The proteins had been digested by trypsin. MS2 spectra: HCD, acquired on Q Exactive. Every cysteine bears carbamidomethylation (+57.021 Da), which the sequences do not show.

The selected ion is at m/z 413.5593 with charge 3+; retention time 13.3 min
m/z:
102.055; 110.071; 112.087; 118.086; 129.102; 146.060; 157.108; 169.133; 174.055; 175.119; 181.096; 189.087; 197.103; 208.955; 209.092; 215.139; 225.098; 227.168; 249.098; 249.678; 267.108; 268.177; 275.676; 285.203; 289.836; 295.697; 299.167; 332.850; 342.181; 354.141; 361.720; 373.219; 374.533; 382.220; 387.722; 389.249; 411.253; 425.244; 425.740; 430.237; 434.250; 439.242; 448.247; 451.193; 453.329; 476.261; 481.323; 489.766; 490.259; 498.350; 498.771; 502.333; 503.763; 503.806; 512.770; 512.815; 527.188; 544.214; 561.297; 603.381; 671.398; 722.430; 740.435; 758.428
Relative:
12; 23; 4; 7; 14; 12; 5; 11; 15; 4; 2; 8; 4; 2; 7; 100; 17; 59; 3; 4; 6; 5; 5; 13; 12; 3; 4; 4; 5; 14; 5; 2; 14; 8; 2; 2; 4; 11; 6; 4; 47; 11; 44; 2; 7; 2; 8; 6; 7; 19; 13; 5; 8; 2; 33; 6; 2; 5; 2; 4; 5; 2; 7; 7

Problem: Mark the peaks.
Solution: y1 +V = 118.086 | y2 +P = 215.139 | b2 +RK = 285.203 | b4 +PV = 481.323 | b5 +W[Trp->Kynurenin] = 671.398 | b6 +S = 758.428 | b7^2 +H = 448.247 | b8^2 +E = 512.770 | b9^2 +P = 561.297 | b2-NH3 = 268.177 | b7-H2O^2 = 439.242 | b8-H2O^2 = 503.763 | a4 = 453.329 | internal SHE = 354.141 | internal SHEP = 451.193 | internal W[Trp->Kynurenin]SHE = 544.214 | imm E = 102.055 | imm H = 110.071 | imm R-NH3 = 112.087

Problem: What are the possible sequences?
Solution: RKPVW[Trp->Kynurenin]SHEPV [90%]

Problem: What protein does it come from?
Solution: Enoyl-CoA hydratase domain-containing protein 3, mitochondrial (ECHDC3, Q96DC8), residues 294 to 303.

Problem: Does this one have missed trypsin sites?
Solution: n = 1; after R1.

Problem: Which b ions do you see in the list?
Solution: b2, b4, b5, b6, b7, b8 and b9.